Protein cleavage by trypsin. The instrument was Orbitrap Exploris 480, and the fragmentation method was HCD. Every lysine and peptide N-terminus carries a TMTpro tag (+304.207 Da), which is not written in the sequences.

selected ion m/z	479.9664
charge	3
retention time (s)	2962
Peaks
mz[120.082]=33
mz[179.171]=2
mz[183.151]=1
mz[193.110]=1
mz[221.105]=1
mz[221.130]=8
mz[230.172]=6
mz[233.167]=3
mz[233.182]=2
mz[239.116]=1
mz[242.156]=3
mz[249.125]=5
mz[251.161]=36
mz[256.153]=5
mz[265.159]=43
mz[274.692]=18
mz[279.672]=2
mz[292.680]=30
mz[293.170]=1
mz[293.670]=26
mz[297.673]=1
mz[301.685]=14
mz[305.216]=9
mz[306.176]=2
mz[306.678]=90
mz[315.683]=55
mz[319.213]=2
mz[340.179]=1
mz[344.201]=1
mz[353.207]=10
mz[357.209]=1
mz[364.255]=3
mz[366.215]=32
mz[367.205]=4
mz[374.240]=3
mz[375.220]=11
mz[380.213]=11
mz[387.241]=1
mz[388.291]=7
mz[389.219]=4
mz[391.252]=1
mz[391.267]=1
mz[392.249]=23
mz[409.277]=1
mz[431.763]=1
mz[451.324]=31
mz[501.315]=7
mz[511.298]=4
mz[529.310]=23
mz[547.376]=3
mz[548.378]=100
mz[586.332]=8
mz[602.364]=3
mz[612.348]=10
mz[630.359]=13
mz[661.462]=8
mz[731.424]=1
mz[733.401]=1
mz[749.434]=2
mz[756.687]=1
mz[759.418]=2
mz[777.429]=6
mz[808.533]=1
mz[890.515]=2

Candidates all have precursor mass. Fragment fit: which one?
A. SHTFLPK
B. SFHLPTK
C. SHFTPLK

Answer: A
Ion types: b and y; matched: 13 for A, 2 for B and 7 for C.

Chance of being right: 99%
Ion assignments: 120.082 is immonium F | 221.105 is int. HT-H2O | 221.130 is int. TF-CO | 239.116 is int. HT | 249.125 is int. TF | 256.153 is b2-H2O^2+ | 265.159 is b2^2+ | 274.692 is y2^2+ | 305.216 is tag ion | 306.678 is b3-H2O^2+ | 315.683 is b3^2+ | 364.255 is a1 | 380.213 is b4-H2O^2+ | 389.219 is b4^2+ | 392.249 is b1 | 451.324 is y1 | 501.315 is a2 | 511.298 is b2-H2O | 529.310 is b2 | 548.378 is y2 | 602.364 is a3 | 612.348 is b3-H2O | 630.359 is b3 | 661.462 is y3 | 749.434 is a4 | 759.418 is b4-H2O | 777.429 is b4 | 808.533 is y4 | 890.515 is b5